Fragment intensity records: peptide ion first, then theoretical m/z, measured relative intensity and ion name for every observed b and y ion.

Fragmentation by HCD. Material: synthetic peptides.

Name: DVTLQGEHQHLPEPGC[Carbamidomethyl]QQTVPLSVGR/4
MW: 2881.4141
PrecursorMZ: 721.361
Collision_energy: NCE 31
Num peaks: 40
175.119 145 y1
215.103 122 b2
232.140 15 y2
314.692 180 y6²⁺
316.150 96 b3
364.227 15 y7²⁺
418.241 158 y4
429.234 57 b4
504.741 5 b9²⁺
531.325 65 y5
557.293 12 b5
573.270 112 b10²⁺
628.378 999 y6
642.964 55 b17³⁺
685.650 17 b18³⁺
719.332 41 b19³⁺
727.446 151 y7
742.860 83 b13²⁺
743.357 104 b7
764.383 21 y14²⁺
791.386 76 b14²⁺
819.897 83 b15²⁺
822.401 11 b22³⁺
828.494 124 y8
869.451 16 y16²⁺
899.912 91 b16²⁺
903.441 3 b25³⁺
956.552 27 y9
963.942 87 b17²⁺
1008.474 31 b9
1027.971 15 b18²⁺
1070.539 2 y19²⁺
1078.495 89 b19²⁺
1084.611 16 y10
1145.533 32 b10
1163.572 9 y21²⁺
1258.617 53 b11
1301.663 10 y12
1484.713 71 b13
1581.766 4 b14

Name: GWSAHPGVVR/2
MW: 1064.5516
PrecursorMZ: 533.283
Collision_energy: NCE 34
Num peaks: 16
175.119 566 y1
244.108 186 b2
274.187 35 y2
331.140 54 b3
332.698 94 y6²⁺
347.159 37 b7²⁺
411.733 74 y8²⁺
430.277 68 y4
446.227 55 b9²⁺
527.330 999 y5
539.236 110 b5
664.389 278 y6
693.310 67 b7
735.426 171 y7
822.458 403 y8
891.447 107 b9

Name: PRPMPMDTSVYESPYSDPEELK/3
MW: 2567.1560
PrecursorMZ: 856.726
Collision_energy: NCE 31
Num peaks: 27
147.113 999 y1
254.161 29 b2
260.197 571 y2
290.157 28 b5²⁺
389.239 69 y3
482.254 154 b4
507.231 109 b9²⁺
539.259 124 y9²⁺
615.335 467 y5
702.818 21 b12²⁺
710.348 16 b6
730.362 96 y6
778.362 100 y13²⁺
817.394 120 y7
825.375 71 b7
876.392 43 b15²⁺
926.422 69 b8
980.457 87 y8
995.435 124 y17²⁺
1013.454 90 b9
1077.510 408 y9
1112.523 435 b10
1164.542 116 y10
1275.586 27 b11
1293.584 42 y11
1404.629 111 b12
1456.648 31 y12

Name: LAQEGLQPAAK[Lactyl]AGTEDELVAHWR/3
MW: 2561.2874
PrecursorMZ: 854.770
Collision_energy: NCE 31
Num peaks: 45
175.119 289 y1
185.128 350 b2
249.632 8 y3²⁺
313.187 260 b3
361.198 324 y2
442.230 256 b4
455.748 8 y7²⁺
498.257 410 y3
499.251 386 b5
569.294 724 y4
577.783 9 y9²⁺
628.307 121 y10²⁺
656.818 76 y11²⁺
668.363 243 y5
692.336 128 y12²⁺
704.875 11 b14²⁺
740.394 266 b7
769.396 59 b15²⁺
781.447 147 y6
792.394 109 y13²⁺
827.913 155 y14²⁺
837.446 102 b8
891.431 7 b17²⁺
908.484 10 b9
910.489 215 y7
911.958 999 y16²⁺
975.987 81 y17²⁺
979.521 46 b10
1025.516 109 y8
1032.529 25 y18²⁺
1033.026 79 b20²⁺
1061.040 133 y19²⁺
1101.556 112 b21²⁺
1125.561 133 y20²⁺
1154.559 117 y9
1225.109 18 y22²⁺
1255.607 84 y10
1307.695 32 b13
1312.628 485 y11
1383.665 499 y12
1537.786 7 b15
1583.781 28 y13
1654.818 57 y14
1725.855 22 y15
1822.908 43 y16